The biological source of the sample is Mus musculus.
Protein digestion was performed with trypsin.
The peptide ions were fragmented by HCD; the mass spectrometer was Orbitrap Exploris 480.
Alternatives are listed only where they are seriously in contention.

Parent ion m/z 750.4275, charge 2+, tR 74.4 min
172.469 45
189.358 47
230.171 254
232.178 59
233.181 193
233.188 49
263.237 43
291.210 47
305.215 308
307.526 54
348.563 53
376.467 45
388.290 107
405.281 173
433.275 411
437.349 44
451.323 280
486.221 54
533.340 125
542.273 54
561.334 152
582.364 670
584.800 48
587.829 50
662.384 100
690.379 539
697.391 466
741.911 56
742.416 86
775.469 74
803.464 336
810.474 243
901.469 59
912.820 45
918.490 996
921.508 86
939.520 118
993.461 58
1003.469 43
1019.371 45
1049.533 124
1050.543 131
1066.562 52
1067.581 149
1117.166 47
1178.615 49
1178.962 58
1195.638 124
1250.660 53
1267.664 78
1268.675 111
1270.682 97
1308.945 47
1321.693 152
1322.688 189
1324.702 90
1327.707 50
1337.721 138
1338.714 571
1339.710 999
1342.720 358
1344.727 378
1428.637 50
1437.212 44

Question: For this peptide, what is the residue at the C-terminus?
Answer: That is lysine (K).

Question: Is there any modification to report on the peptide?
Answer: Yes, as follows: a TMTpro tag on the N-terminus and a TMTpro tag on K7.

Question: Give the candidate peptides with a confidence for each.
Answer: (tmtpro)-QQEIDMK(tmtpro)
Assignment confidence: secure

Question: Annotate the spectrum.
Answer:
305.215	cleaved tag
405.281	a1
433.275	b1
451.323	y1
486.221	QEID internal
533.340	a2
561.334	b2
582.364	y2
662.384	a3
690.379	b3
697.391	y3
741.911	parent-NH3++
742.416	parent-NH3++ isotope
775.469	a4
803.464	b4
810.474	y4
901.469	b5-NH3
918.490	b5
921.508	y5-H2O
939.520	y5
1049.533	b6
1050.543	y6-NH3
1067.581	y6

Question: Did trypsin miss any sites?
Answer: Missed cleavages: none.

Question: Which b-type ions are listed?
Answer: b1, b2, b3, b4, b5 and b6.

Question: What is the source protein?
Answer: Unconventional myosin-VI (Myo6, Q64331), residues 1136 to 1142.

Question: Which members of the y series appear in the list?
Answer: y1, y2, y3, y4, y5 and y6.